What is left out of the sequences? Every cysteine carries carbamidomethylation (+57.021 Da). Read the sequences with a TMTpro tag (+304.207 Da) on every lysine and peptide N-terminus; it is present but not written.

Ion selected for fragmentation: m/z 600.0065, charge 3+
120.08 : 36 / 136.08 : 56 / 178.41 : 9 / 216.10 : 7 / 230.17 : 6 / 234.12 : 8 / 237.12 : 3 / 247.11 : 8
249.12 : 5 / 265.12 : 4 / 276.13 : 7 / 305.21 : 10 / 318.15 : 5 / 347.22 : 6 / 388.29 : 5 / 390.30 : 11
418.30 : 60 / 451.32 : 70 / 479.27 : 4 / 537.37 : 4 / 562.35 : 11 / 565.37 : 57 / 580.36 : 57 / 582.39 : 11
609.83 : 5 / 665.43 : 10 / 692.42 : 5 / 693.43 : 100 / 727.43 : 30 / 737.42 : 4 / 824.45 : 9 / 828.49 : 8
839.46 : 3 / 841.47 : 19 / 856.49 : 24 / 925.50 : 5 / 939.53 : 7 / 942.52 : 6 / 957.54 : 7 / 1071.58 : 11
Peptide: IFQYTNFEK (99%)
Modifications: only the fixed ones
Theoretical neutral mass: 1796.9958 Da
Mass error: +1.0 ppm
Explained intensity: 90%
Backbone bonds with an ion: 8 of 8
From protein: Geranylgeranyl transferase type-1 subunit beta (PGGT1B, P53609)
Species: Homo sapiens
Precursor neutral mass: 1796.998 Da
Identified fragments:
120.08 : 36 Imm-F / 136.08 : 56 Imm-Y / 178.41 : 9 ? / 216.10 : 7 int TN / 230.17 : 6 ? / 234.12 : 8 ? / 237.12 : 3 int YT-CO / 247.11 : 8 int YT-H2O
249.12 : 5 ? / 265.12 : 4 int YT / 276.13 : 7 int FQ / 305.21 : 10 whole tag / 318.15 : 5 ? / 347.22 : 6 ? / 388.29 : 5 ? / 390.30 : 11 a1
418.30 : 60 b1 / 451.32 : 70 y1 / 479.27 : 4 ? / 537.37 : 4 a2 / 562.35 : 11 y2-H2O / 565.37 : 57 b2 / 580.36 : 57 y2 / 582.39 : 11 ?
609.83 : 5 ? / 665.43 : 10 a3 / 692.42 : 5 ? / 693.43 : 100 b3 / 727.43 : 30 y3 / 737.42 : 4 ? / 824.45 : 9 y4-NH3 / 828.49 : 8 a4
839.46 : 3 b4-NH3 / 841.47 : 19 y4 / 856.49 : 24 b4 / 925.50 : 5 y5-NH3 / 939.53 : 7 b5-H2O / 942.52 : 6 y5 / 957.54 : 7 b5 / 1071.58 : 11 b6

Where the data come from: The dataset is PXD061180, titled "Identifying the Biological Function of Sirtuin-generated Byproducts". Sample source (organism): Homo sapiens. The sample: strain: HCT116; material: cell lysate; extract: soluble fraction after 48-58 °C heat gradient; multiplexed treatments: water control, O-acetyl-ADP-ribose, ADP-ribose, nicotinamide, NAD, AMP (1 mM each). enzyme=trypsin. The measurements used Orbitrap Fusion Lumos as the mass spectrometer and HCD for fragmentation.